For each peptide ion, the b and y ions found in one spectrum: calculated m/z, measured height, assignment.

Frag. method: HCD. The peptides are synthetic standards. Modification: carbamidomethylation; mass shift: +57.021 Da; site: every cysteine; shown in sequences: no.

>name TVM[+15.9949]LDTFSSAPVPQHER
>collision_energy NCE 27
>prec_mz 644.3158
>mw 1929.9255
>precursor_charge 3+
mass/charge  INTENSITY    ion
1470.697     2            y(13)
1355.670     2            y(12)
1254.623     3            y(11)
1107.554     11           y(10)
1069.487     1            b(10)
1020.522     10           y(9)
998.450      1            b(9)
933.490      11           y(8)
911.418      2            b(8)
865.912      69           y(15) 2+
862.453      91           y(7)
824.386      4            b(7)
792.394      27           y(14) 2+
765.400      6            y(6)
735.852      25           y(13) 2+
678.339      15           y(12) 2+
677.317      9            b(6)
666.332      100          y(5)
627.815      8            y(11) 2+
576.270      4            b(5)
569.279      3            y(4)
554.281      11           y(10) 2+
510.765      3            y(9) 2+
467.249      6            y(8) 2+
461.243      3            b(4)
441.220      7            y(3)
431.730      23           y(7) 2+
348.159      23           b(3)
333.670      32           y(5) 2+
304.162      4            y(2)
201.123      34           b(2)
175.119      5            y(1)

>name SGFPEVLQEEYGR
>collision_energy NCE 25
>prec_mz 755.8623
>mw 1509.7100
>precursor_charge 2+
mass/charge  INTENSITY    ion
1219.595     19           y(10)
1122.543     4            y(9)
993.500      8            y(8)
894.432      16           y(7)
781.348      11           y(6)
730.377      3            b(7)
683.836      10           y(11) 2+
653.289      5            y(5)
617.293      5            b(6)
610.301      100          y(10) 2+
524.246      3            y(4)
518.225      2            b(5)
395.204      2            y(3)
292.129      5            b(3)
232.140      2            y(2)

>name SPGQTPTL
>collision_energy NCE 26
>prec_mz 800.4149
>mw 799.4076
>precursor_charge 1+
mass/charge  INTENSITY    ion
713.383      8            y(7)
669.320      9            b(7)
616.330      2            y(6)
568.273      2            b(6)
559.309      2            y(5)
471.220      100          b(5)
431.250      29           y(4)
370.172      21           b(4)
330.202      37           y(3)
242.114      1            b(3)
233.150      2            y(2)
185.092      3            b(2)

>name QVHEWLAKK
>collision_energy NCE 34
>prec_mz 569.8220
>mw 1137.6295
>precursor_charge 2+
mass/charge  INTENSITY    ion
1010.578     11           y(8)
911.510      99           y(7)
864.436      20           b(7)
793.399      21           b(6)
774.451      64           y(6)
680.315      19           b(5)
645.408      62           y(5)
505.793      16           y(8) 2+
496.769      13           b(8) 2+
494.236      20           b(4)
459.329      23           y(4)
456.259      93           y(7) 2+
365.193      29           b(3)
346.245      37           y(3)
275.208      48           y(2)
228.134      12           b(2)
147.113      100          y(1)

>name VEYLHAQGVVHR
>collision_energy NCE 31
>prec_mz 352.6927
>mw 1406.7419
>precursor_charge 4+
mass/charge  INTENSITY    ion
903.491      2            y(8)
898.442      2            b(8)
766.432      28           y(7)
695.395      17           y(6)
642.325      2            b(5)
590.323      4            y(10) 2+
567.336      36           y(5)
510.315      10           y(4)
508.791      9            y(9) 2+
452.249      35           y(8) 2+
411.246      100          y(3)
393.884      2            y(10) 3+
392.182      2            b(3)
383.720      3            y(7) 2+
339.530      3            y(9) 3+
312.178      69           y(2)
301.835      8            y(8) 3+
284.172      3            y(5) 2+
255.661      2            y(4) 2+
229.118      9            b(2)
206.127      18           y(3) 2+
175.119      48           y(1)
156.593      10           y(2) 2+

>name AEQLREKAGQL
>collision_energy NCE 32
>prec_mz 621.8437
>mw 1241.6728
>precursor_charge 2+
mass/charge  INTENSITY    ion
1111.585     8            b(10)
1042.600     27           y(9)
983.527      58           b(9)
926.505      77           b(8)
914.542      25           y(8)
855.468      100          b(7)
801.458      30           y(7)
727.373      38           b(6)
645.357      12           y(6)
598.331      35           b(5)
586.325      27           y(10) 2+
556.296      73           b(10) 2+
521.804      77           y(9) 2+
516.314      18           y(5)
492.267      22           b(9) 2+
463.756      32           b(8) 2+
457.775      5            y(8) 2+
442.230      5            b(4)
428.238      8            b(7) 2+
388.219      15           y(4)
329.146      50           b(3)
317.182      18           y(3)
260.160      22           y(2)
201.087      75           b(2)
132.102      8            y(1)

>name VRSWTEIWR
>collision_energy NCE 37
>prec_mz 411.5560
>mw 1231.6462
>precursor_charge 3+
mass/charge  INTENSITY    ion
759.378      18           b(6)
704.373      10           y(5)
630.336      16           b(5)
603.325      56           y(4)
567.296      3            y(8) 2+
529.288      20           b(4)
474.282      93           y(3)
380.193      5            b(6) 2+
361.198      100          y(2)
343.209      22           b(3)
256.177      24           b(2)
175.119      95           y(1)

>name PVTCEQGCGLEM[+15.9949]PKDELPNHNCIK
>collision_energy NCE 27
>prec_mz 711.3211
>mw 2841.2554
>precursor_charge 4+
mass/charge  INTENSITY    ion
1064.485     33           y(18) 2+
955.959      33           y(16) 2+
927.448      17           y(15) 2+
924.384      33           b(16) 2+
882.719      100          y(22) 3+
882.425      33           y(7)
870.906      33           y(14) 2+
849.036      33           y(21) 3+
806.385      33           y(13) 2+
785.372      17           y(6)
732.867      33           y(12) 2+
709.992      17           y(18) 3+
498.258      50           y(8) 2+
441.716      50           y(7) 2+
197.128      50           b(2)

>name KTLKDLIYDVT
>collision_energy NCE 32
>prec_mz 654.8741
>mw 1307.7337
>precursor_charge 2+
mass/charge  INTENSITY    ion
1189.683     9            b(10)
1180.646     4            y(10)
1090.614     96           b(9)
975.587      29           b(8)
812.524      53           b(7)
699.440      22           b(6)
595.345      11           b(10) 2+
586.356      13           b(5)
545.811      100          b(9) 2+
497.224      6            y(4)
488.297      6            b(8) 2+
471.329      13           b(4)
406.766      4            b(7) 2+
350.224      3            b(6) 2+
343.234      7            b(3)
334.161      2            y(3)
230.150      5            b(2)
219.134      42           y(2)
120.066      17           y(1)

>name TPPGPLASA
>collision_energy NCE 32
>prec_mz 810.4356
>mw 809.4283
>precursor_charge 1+
mass/charge  INTENSITY    ion
721.388      5            b(8)
709.388      100          y(8)
634.356      14           b(7)
612.335      51           y(7)
563.319      4            b(6)
515.282      5            y(6)
458.261      20           y(5)
450.235      1            b(5)
353.182      5            b(4)
296.160      7            b(3)
248.124      2            y(3)
199.108      19           b(2)

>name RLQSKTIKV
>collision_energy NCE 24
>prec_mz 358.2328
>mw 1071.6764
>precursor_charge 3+
mass/charge  INTENSITY    ion
827.510      27           b(7)
714.426      12           b(6)
675.440      5            y(6)
613.378      23           b(5)
588.408      4            y(5)
485.283      31           b(4)
478.306      100          b(8) 2+
460.313      32           y(4)
414.259      20           b(7) 2+
398.251      24           b(3)
359.265      8            y(3)
357.716      21           b(6) 2+
338.224      4            y(6) 2+
307.193      4            b(5) 2+
294.708      2            y(5) 2+
270.192      15           b(2)
246.181      25           y(2)
230.660      4            y(4) 2+
199.629      4            b(3) 2+
118.086      36           y(1)

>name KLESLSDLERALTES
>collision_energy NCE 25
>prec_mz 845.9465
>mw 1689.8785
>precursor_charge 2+
mass/charge  INTENSITY    ion
1562.791     4            y(14)
1449.707     11           y(13)
1355.753     4            b(12)
1320.664     15           y(12)
1233.632     6            y(11)
1171.632     4            b(10)
1120.548     30           y(10)
1033.516     13           y(9)
1015.531     9            b(9)
918.489      23           y(8)
886.488      8            b(8)
805.405      12           y(7)
793.425      100          b(14) 2+
773.404      21           b(7)
728.904      43           b(13) 2+
678.380      52           b(12) 2+
676.362      14           y(6)
658.377      6            b(6)
621.838      8            b(11) 2+
586.320      2            b(10) 2+
571.345      18           b(5)
520.261      4            y(5)
458.261      7            b(4)
449.224      2            y(4)
371.229      19           b(3)
336.140      10           y(3)
242.186      14           b(2)
235.092      4            y(2)